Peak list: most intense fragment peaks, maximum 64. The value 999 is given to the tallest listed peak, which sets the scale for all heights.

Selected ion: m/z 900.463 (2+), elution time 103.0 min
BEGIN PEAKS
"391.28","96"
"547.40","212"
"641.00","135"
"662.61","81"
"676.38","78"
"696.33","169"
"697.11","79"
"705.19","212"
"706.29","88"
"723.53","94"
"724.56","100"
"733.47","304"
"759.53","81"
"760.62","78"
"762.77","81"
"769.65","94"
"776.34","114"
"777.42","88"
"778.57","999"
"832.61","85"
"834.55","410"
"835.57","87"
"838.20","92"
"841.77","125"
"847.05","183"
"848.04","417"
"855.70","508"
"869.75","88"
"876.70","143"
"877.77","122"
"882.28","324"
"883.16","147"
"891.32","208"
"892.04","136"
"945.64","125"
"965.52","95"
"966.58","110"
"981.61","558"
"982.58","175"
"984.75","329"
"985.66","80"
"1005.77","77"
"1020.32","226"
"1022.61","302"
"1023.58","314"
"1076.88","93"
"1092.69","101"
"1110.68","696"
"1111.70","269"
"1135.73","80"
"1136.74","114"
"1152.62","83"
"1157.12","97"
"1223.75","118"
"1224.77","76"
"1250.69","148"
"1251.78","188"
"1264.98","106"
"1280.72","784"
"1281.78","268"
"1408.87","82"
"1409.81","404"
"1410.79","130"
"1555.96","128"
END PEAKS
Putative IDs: {"MIFQGIEFTGERPFK": "very high"}
PTMs: none; Elemental formula: C84H126N20O22S; Monoisotopic mass: 1798.9076 Da; Bonds covered: 11 of 14; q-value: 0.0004; From protein: Valine--tRNA ligase (valS, Q05873); Location: 496-510; Taxon: Bacillus subtilis; Observed mass: 1798.911 Da
Fragment ions: [(391.28, "y3"), (547.40, "y4"), (641.00, "y11++"), (676.38, "y5"), (705.19, "y12++"), (733.47, "y6"), (769.65, "y13-H2O++"), (778.57, "y13++"), (834.55, "y7"), (835.57, "y7 isotope"), (966.58, "b8"), (981.61, "y8"), (982.58, "y8 isotope"), (1110.68, "y9"), (1111.70, "y9 isotope"), (1223.75, "y10"), (1224.77, "y10 isotope"), (1280.72, "y11"), (1281.78, "y11 isotope"), (1408.87, "y12"), (1409.81, "b12"), (1410.79, "b12 isotope"), (1555.96, "y13")]

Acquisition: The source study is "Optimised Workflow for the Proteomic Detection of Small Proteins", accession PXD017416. Organism of origin: Bacillus subtilis subsp. subtilis str. 168. The sample: strain: 168 trp+; material: cells; extract: trypsin digest; method: LTQ Orbitrap Elite, CID. Peptides were generated by digestion with trypsin. Fragmentation: CID. Fragment tolerance: 0.5 m/z.